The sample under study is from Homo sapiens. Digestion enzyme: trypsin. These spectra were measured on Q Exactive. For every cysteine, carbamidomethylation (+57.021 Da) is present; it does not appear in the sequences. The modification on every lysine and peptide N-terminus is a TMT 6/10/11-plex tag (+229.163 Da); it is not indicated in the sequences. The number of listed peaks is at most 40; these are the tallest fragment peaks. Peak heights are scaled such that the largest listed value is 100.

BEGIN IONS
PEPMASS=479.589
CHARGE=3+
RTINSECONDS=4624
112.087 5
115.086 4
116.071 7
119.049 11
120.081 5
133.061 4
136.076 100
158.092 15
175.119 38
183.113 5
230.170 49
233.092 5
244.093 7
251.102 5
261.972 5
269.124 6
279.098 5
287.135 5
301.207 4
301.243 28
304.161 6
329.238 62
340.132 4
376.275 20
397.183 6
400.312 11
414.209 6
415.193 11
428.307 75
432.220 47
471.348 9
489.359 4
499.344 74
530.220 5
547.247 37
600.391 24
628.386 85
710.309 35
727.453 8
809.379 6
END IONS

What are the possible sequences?
VVAEVYDQER
Confidence in the match: 99%
Close rivals: none close

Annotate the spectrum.
175.119 = y(1); 304.161 = y(2); 432.220 = y(3); 547.247 = y(4); 710.309 = y(5); 809.379 = y(6); 329.238 = b(1); 428.307 = b(2); 499.344 = b(3); 628.386 = b(4); 727.453 = b(5); 158.092 = y(1)-17; 287.135 = y(2)-17; 414.209 = y(3)-18; 415.193 = y(3)-17; 530.220 = y(4)-17; 301.243 = a(1); 400.312 = a(2); 471.348 = a(3); 600.391 = a(4); 244.093 = int. DQ; 251.102 = int. YD-28; 279.098 = int. YD; 112.087 = immonium R-17; 136.076 = immonium Y; 230.170 = cleaved tag

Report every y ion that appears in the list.
y1, y2, y3, y4, y5 and y6.

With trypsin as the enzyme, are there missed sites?
No.